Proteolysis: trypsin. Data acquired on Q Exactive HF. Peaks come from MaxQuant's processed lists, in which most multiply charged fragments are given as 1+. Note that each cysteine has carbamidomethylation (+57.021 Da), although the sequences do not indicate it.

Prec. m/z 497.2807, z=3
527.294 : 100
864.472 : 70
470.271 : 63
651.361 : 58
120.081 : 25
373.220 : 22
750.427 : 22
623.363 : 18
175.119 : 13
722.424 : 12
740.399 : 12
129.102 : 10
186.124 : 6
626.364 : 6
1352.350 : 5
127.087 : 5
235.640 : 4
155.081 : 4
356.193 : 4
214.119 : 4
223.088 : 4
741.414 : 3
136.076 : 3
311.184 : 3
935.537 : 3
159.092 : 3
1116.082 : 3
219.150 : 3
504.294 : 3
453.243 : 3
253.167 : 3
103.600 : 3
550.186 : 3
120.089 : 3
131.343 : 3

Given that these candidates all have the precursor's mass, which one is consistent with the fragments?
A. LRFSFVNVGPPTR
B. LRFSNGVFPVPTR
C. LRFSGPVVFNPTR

Which one? A, LRFSFVNVGPPTR. Looking at matched b and y ions, we get 11 for A, 3 for B and 3 for C.

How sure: very high, 99%
Fragment annotation: 527.294 [y5], 864.472 [b7], 470.271 [y4], 651.361 [b5], 120.081 [immonium F], 373.220 [y3], 750.427 [b6], 623.363 [a5], 175.119 [y1], 740.399 [y7], 186.124 [internal-VN-CO], 626.364 [y6], 127.087 [b2-NH3++], 235.640 [y4++], 155.081 [internal-GP], 356.193 [y3-NH3], 214.119 [internal-VN], 504.294 [b4], 453.243 [y4-NH3], 253.167 [b2-NH3]